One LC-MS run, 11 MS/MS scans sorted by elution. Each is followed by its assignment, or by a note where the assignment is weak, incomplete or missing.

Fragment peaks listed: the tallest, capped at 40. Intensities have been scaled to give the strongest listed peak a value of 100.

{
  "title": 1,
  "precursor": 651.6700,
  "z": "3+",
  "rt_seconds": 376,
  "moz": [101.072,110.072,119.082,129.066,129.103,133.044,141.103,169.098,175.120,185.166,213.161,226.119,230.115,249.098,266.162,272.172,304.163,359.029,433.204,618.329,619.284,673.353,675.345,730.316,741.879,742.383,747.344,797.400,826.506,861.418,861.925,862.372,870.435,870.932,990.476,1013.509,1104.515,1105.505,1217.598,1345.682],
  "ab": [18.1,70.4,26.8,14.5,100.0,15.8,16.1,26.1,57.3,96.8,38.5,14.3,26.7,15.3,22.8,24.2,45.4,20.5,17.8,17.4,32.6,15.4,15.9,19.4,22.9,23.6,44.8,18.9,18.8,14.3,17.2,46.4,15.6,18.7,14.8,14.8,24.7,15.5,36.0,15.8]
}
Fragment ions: 101.072 is Q immonium | 110.072 is H immonium | 175.120 is y1 | 185.166 is a2 | 213.161 is b2 | 266.162 is int(HK) | 304.163 is y2 | 433.204 is y3 | 619.284 is y4 | 673.353 is y10 2+ | 730.316 is y5-NH3 | 741.879 is y11 2+ | 742.383 is y11 2+ isotope | 747.344 is y5 | 797.400 is y12-NH3 2+ | 861.418 is y13-H2O 2+ | 861.925 is y13-NH3 2+ | 862.372 is y6 | 870.435 is y13 2+ | 870.932 is y13 2+ isotope | 990.476 is y7 | 1104.515 is y8 | 1217.598 is y9 | 1345.682 is y10
Peptide matches:
1. VLEQHKLNKDQWEER picked at isotope +1 | 0.90
Calculated monoisotopic mass: 1950.9912 Da
Intensity explained: 66%
Measured neutral mass: 1951.988 Da (M+1 peak)

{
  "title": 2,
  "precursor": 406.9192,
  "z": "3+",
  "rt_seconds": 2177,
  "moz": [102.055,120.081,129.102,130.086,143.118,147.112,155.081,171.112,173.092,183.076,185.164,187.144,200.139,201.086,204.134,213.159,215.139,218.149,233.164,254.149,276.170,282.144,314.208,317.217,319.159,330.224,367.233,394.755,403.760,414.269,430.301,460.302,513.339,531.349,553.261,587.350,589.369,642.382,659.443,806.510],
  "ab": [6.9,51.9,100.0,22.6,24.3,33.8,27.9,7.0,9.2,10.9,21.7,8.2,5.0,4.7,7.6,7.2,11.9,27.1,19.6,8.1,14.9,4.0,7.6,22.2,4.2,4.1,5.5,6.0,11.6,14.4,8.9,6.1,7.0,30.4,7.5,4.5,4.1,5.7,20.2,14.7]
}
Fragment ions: 102.055 is a1 | 120.081 is F immonium | 129.102 is y1-H2O | 130.086 is y1-NH3 | 143.118 is int(AV-CO) | 147.112 is y1 | 171.112 is int(AV) | 173.092 is a2 | 183.076 is b2-H2O | 185.164 is int(VI-CO) | 187.144 is int(TI-CO) | 200.139 is y2-H2O | 201.086 is b2 | 213.159 is int(VI) | 215.139 is int(TI) | 218.149 is y2 | 276.170 is int(FK) | 282.144 is b3-H2O | 314.208 is int(TIV) | 317.217 is y3 | 330.224 is y6 2+ | 394.755 is y7-H2O 2+ | 403.760 is y7 2+ | 430.301 is y4 | 460.302 is y8 2+ | 513.339 is y5-H2O | 531.349 is y5 | 659.443 is y6 | 806.510 is y7
Peptide matches:
1. EAVIFKTIVAK | 0.99
Calculated monoisotopic mass: 1217.7384 Da
Intensity explained: 82%
Measured neutral mass: 1217.736 Da

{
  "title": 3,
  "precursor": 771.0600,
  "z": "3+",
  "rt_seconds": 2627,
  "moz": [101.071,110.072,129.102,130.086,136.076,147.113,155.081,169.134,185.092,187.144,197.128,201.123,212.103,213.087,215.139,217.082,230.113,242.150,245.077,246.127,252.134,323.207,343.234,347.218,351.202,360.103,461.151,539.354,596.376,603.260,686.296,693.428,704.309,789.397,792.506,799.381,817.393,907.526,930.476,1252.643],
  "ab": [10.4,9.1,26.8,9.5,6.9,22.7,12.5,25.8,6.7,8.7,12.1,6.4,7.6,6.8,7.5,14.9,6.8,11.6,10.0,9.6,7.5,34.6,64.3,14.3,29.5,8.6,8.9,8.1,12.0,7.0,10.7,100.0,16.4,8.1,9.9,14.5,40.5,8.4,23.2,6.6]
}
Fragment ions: 101.071 is Q immonium | 129.102 is y1-H2O | 130.086 is y1-NH3 | 147.113 is y1 | 155.081 is int(PG) | 169.134 is int(VP-CO) | 187.144 is int(TI-CO) | 197.128 is int(VP) | 212.103 is int(QT-H2O) | 215.139 is int(TI) | 217.082 is int(ES) | 230.113 is int(QT) | 242.150 is int(IQ) | 245.077 is int(DE) | 252.134 is int(PGP) | 343.234 is y3 | 347.218 is y7 2+ | 351.202 is int(VPGP) | 360.103 is int(DED) | 461.151 is int(TDED) | 539.354 is y5 | 596.376 is y6 | 603.260 is b5 | 686.296 is b6-H2O | 693.428 is y7 | 704.309 is b6 | 789.397 is a7 | 799.381 is b7-H2O | 817.393 is b7 | 907.526 is y9 | 930.476 is b8 | 1252.643 is y12
Peptide matches:
1. KESEETIIQTDEDVPGPVPVK picked at isotope +1 | 0.80
2. KESEETIIQ[Deamidated]TDEDVPGPVPVK | 0.05
The extra dalton could be deamidation or an isotope peak.
Measured neutral mass: 2310.158 Da (M+1 peak)

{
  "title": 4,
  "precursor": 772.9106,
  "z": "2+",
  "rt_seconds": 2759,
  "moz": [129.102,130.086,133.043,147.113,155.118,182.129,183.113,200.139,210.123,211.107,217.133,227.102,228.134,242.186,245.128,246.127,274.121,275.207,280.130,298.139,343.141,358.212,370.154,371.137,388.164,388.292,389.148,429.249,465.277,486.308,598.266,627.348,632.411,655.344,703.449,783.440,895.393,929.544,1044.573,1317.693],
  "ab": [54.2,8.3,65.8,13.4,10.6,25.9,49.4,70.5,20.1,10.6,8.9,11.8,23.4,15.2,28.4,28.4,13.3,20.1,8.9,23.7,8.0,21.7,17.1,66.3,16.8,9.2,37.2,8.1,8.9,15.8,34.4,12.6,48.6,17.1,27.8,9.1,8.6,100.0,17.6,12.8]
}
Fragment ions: 129.102 is y1-H2O | 130.086 is y1-NH3 | 133.043 is C(cam) immonium | 147.113 is y1 | 200.139 is a2 | 210.123 is b2-H2O | 211.107 is b2-NH3 | 217.133 is int(PF-CO) | 227.102 is int(PE) | 228.134 is b2 | 242.186 is int(LK) | 245.128 is int(PF) | 246.127 is int(C[Carbamidomethyl]L-CO) | 274.121 is int(C[Carbamidomethyl]L) | 275.207 is y2 | 280.130 is int(PEA-H2O) | 298.139 is int(PEA) | 358.212 is int(PFL) | 370.154 is b3-H2O | 371.137 is b3-NH3 | 388.164 is b3 | 388.292 is y3 | 389.148 is int(C[Carbamidomethyl]LD) | 429.249 is int(APFL) | 465.277 is y8 2+ | 486.308 is int(PFLK) | 598.266 is b5-H2O | 632.411 is y5 | 655.344 is int(PEAPFL) | 703.449 is y6 | 895.393 is b8-H2O | 929.544 is y8 | 1044.573 is y9 | 1317.693 is y11
Peptide matches:
1. QVC[Carbamidomethyl]LDPEAPFLKK | 0.99
Calculated monoisotopic mass: 1543.8069 Da
Intensity explained: 89%
Measured neutral mass: 1543.807 Da

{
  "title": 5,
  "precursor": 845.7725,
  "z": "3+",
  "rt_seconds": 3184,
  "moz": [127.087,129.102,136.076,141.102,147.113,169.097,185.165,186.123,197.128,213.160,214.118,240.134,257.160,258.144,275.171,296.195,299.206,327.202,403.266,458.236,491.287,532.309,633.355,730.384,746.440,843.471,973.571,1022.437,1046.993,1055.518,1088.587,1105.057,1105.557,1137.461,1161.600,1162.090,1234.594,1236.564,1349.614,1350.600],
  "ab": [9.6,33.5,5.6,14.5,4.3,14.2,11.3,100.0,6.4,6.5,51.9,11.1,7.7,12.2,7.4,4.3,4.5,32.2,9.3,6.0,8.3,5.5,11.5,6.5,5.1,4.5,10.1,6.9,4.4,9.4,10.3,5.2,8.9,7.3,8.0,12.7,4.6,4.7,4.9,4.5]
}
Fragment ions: 129.102 is y1-H2O | 136.076 is Y immonium | 147.113 is y1 | 185.165 is int(VL-CO) | 186.123 is a2 | 213.160 is int(VL) | 214.118 is b2 | 257.160 is y2-H2O | 258.144 is y2-NH3 | 275.171 is y2 | 299.206 is a3 | 327.202 is b3 | 403.266 is y3 | 532.309 is y4 | 633.355 is y5 | 746.440 is y6 | 973.571 is y8 | 1055.518 is y17 2+ | 1088.587 is y9 | 1105.057 is y18 2+ | 1105.557 is y18 2+ isotope | 1161.600 is y19 2+
Peptide matches:
1. NVLVTLYERDEDN[Deamidated]NLLTEKQK | 0.90
2. NVLVTLYERDEDNN[Deamidated]LLTEKQK | 0.05
The peaks do not settle the modification site.
Calculated monoisotopic mass: 2534.2864 Da
Intensity explained: 73%
Measured neutral mass: 2534.296 Da

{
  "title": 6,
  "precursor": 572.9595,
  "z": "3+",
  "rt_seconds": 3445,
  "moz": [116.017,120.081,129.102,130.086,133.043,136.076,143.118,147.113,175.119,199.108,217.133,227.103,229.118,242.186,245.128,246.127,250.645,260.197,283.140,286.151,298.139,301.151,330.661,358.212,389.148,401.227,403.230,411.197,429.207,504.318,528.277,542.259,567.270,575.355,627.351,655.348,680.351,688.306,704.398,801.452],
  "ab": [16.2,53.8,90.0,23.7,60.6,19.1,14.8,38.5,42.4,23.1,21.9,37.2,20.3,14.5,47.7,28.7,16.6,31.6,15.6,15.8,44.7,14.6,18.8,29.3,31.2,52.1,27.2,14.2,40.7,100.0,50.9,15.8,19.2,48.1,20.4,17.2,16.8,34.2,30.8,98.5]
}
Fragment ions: 120.081 is F immonium | 129.102 is y1-H2O | 130.086 is y1-NH3 | 133.043 is C(cam) immonium | 147.113 is y1 | 199.108 is int(PE-CO) | 217.133 is int(PF-CO) | 227.103 is int(PE) | 229.118 is int(LD) | 242.186 is y2-H2O | 245.128 is int(PF) | 260.197 is y2 | 283.140 is b3-H2O | 298.139 is int(PEA) | 301.151 is b3 | 358.212 is int(PFL) | 389.148 is int(C[Carbamidomethyl]LD) | 401.227 is y7 2+ | 411.197 is b4-H2O | 429.207 is b4 | 504.318 is y4 | 528.277 is b5 | 542.259 is int(PEAPF) | 575.355 is y5 | 655.348 is int(PEAPFL) | 688.306 is b6 | 704.398 is y6 | 801.452 is y7
Peptide matches:
1. N[Deamidated]GKQVC[Carbamidomethyl]LDPEAPFLK | 0.95
Calculated monoisotopic mass: 1715.8553 Da
Intensity explained: 81%
Measured neutral mass: 1715.857 Da

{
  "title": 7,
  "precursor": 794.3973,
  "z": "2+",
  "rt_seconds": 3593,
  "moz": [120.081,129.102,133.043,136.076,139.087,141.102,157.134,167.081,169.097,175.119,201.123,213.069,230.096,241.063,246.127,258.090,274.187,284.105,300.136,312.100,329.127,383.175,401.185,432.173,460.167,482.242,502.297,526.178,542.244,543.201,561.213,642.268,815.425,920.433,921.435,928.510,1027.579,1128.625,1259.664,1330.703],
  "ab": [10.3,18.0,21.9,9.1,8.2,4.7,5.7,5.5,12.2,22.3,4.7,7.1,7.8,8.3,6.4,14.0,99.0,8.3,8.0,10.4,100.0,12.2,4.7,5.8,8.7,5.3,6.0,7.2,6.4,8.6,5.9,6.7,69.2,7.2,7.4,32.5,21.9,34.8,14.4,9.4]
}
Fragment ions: 133.043 is a1 | 141.102 is int(PA-CO) | 169.097 is int(PA) | 175.119 is y1 | 201.123 is int(TV) | 230.096 is a2 | 258.090 is b2 | 274.187 is y2 | 300.136 is int(PAM) | 329.127 is b3 | 401.185 is int(PAMT) | 432.173 is a4 | 460.167 is b4 | 502.297 is y4 | 542.244 is int(PSEID) | 543.201 is b5-H2O | 561.213 is b5 | 642.268 is b6-H2O | 815.425 is y7 | 928.510 is y8 | 1027.579 is y9 | 1128.625 is y10 | 1259.664 is y11 | 1330.703 is y12
Peptide matches:
1. C[Carbamidomethyl]PAMTVLPSEIDVR | 0.99
Calculated monoisotopic mass: 1586.7796 Da
Intensity explained: 80%
Measured neutral mass: 1586.780 Da

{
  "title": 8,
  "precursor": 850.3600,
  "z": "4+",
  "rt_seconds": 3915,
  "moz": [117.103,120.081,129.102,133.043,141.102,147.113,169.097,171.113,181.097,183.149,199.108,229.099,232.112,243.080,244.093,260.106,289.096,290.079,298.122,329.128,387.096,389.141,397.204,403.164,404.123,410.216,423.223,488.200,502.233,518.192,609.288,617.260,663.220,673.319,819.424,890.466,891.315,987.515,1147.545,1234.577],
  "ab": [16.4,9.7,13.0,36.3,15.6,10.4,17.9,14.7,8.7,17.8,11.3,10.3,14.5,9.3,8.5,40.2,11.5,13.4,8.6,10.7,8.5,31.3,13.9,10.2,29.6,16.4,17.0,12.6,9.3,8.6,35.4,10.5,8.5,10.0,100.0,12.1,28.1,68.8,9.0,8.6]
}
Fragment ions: 120.081 is F immonium | 129.102 is y1-H2O | 133.043 is C(cam) immonium | 141.102 is int(PA-CO) | 147.113 is y1 | 169.097 is int(PA) | 171.113 is int(IG) | 181.097 is int(TP-H2O) | 199.108 is int(TP) | 229.099 is int(PM) | 232.112 is a2 | 244.093 is int(EN) | 260.106 is b2 | 289.096 is int(C[Carbamidomethyl]Q) | 290.079 is int(C[Carbamidomethyl]E) | 329.128 is int(C[Carbamidomethyl]PA) | 403.164 is int(C[Carbamidomethyl]EL) | 404.123 is int(C[Carbamidomethyl]QD) | 410.216 is y7 2+ | 423.223 is y3 | 488.200 is int(PMC[Carbamidomethyl]V) | 502.233 is b4 | 518.192 is int(C[Carbamidomethyl]ELD) | 609.288 is y5 | 617.260 is b5 | 673.319 is int(PIGEFE) | 819.424 is y7 | 890.466 is y8 | 987.515 is y9 | 1147.545 is y10 | 1234.577 is y11
Peptide matches:
1. VC[Carbamidomethyl]ELDENNTPMC[Carbamidomethyl]VC[Carbamidomethyl]QDPTSC[Carbamidomethyl]PAPIGEFEK picked at isotope +1 | 0.90
Calculated monoisotopic mass: 3396.4077 Da
Intensity explained: 81%
Measured neutral mass: 3397.411 Da (M+1 peak)

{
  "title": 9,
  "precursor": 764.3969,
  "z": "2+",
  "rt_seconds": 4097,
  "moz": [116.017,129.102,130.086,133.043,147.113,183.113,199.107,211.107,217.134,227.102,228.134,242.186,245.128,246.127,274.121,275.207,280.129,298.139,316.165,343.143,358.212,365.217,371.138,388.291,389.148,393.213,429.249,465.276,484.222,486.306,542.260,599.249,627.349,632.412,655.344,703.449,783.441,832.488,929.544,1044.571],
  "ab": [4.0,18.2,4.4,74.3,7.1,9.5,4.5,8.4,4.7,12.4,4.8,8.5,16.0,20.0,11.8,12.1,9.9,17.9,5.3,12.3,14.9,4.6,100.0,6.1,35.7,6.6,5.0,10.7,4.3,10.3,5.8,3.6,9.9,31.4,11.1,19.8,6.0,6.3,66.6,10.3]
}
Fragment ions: 129.102 is y1-H2O | 130.086 is y1-NH3 | 133.043 is C(cam) immonium | 147.113 is y1 | 183.113 is a2 | 199.107 is int(PE-CO) | 211.107 is b2 | 217.134 is int(PF-CO) | 227.102 is int(PE) | 242.186 is int(LK) | 245.128 is int(PF) | 246.127 is int(C[Carbamidomethyl]L-CO) | 274.121 is int(C[Carbamidomethyl]L) | 275.207 is y2 | 280.129 is int(PEA-H2O) | 298.139 is int(PEA) | 316.165 is int(APF) | 343.143 is a3 | 358.212 is int(PFL) | 371.138 is b3 | 388.291 is y3 | 389.148 is int(C[Carbamidomethyl]LD) | 429.249 is int(APFL) | 465.276 is y8 2+ | 484.222 is b4 | 486.306 is int(PFLK) | 542.260 is int(PEAPF) | 599.249 is b5 | 632.412 is y5 | 655.344 is int(PEAPFL) | 703.449 is y6 | 832.488 is y7 | 929.544 is y8 | 1044.571 is y9
Peptide matches:
1. [Gln->pyro-Glu]-QVC[Carbamidomethyl]LDPEAPFLKK | 0.99
Calculated monoisotopic mass: 1526.7803 Da
Intensity explained: 94%
Measured neutral mass: 1526.779 Da

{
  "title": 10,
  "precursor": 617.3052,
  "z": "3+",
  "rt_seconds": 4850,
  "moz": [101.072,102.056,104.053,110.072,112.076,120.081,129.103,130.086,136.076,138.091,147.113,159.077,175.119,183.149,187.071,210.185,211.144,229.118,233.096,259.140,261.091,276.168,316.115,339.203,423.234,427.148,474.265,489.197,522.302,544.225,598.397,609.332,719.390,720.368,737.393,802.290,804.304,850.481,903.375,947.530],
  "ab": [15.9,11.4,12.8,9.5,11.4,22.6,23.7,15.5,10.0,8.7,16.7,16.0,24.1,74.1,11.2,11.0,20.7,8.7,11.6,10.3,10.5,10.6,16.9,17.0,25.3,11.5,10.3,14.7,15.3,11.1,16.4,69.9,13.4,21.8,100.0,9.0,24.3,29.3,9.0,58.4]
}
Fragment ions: 101.072 is Q immonium | 102.056 is E immonium | 104.053 is M immonium | 120.081 is F immonium | 159.077 is int(N[Deamidated]A-CO) | 175.119 is y1 | 183.149 is int(PI-CO) | 187.071 is int(N[Deamidated]A) | 211.144 is int(PI) | 229.118 is int(LD) | 233.096 is a2 | 259.140 is y2-NH3 | 261.091 is b2 | 276.168 is y2 | 316.115 is int(EN[Deamidated]A) | 339.203 is int(PIQ) | 423.234 is y3 | 474.265 is y8 2+ | 522.302 is y4 | 609.332 is y5 | 719.390 is y6-H2O | 720.368 is y6-NH3 | 737.393 is y6 | 804.304 is b7 | 850.481 is y7 | 903.375 is b8 | 947.530 is y8
Peptide matches:
1. MEN[Deamidated]AELDVPIQSVFTR | 0.99
Calculated monoisotopic mass: 1848.8928 Da
Intensity explained: 80%
Measured neutral mass: 1848.894 Da

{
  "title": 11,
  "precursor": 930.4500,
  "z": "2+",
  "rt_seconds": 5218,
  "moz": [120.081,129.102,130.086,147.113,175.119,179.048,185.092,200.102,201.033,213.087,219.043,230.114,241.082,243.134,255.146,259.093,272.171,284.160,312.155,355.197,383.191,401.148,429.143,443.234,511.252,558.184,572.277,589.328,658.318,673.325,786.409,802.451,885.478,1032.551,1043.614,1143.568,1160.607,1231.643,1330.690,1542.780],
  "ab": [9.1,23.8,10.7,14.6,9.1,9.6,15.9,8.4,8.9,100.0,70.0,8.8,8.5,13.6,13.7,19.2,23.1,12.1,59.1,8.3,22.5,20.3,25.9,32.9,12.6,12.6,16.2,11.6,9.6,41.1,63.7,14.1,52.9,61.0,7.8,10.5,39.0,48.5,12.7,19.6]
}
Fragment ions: 120.081 is F immonium | 175.119 is y1 | 185.092 is int(PD-CO) | 200.102 is int(AQ) | 213.087 is int(PD) | 255.146 is y2-NH3 | 272.171 is y2 | 312.155 is int(VPD) | 383.191 is int(PDVA) | 443.234 is y4 | 511.252 is int(PDVAQ) | 572.277 is y5 | 658.318 is int(PDVAQF) | 673.325 is y6 | 786.409 is y7 | 885.478 is y8 | 1032.551 is y9 | 1143.568 is y10-NH3 | 1160.607 is y10 | 1231.643 is y11 | 1330.690 is y12 | 1542.780 is y14
Peptide matches:
1. C[Carbamidomethyl]GVPDVAQFVLTEGNPR picked at isotope +1 | 0.90
Calculated monoisotopic mass: 1857.9043 Da
Intensity explained: 69%
Measured neutral mass: 1858.885 Da (M+1 peak)

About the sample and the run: The sample is from Homo sapiens. Sample details: strain: HUVEC (primary human umbilical vein endothelial cells); material: cell culture supernatant (secretome); treatment: interleukin-1 beta; method: shotgun LC-MS/MS, Q Exactive. Digested with trypsin. Fragmentation type: HCD.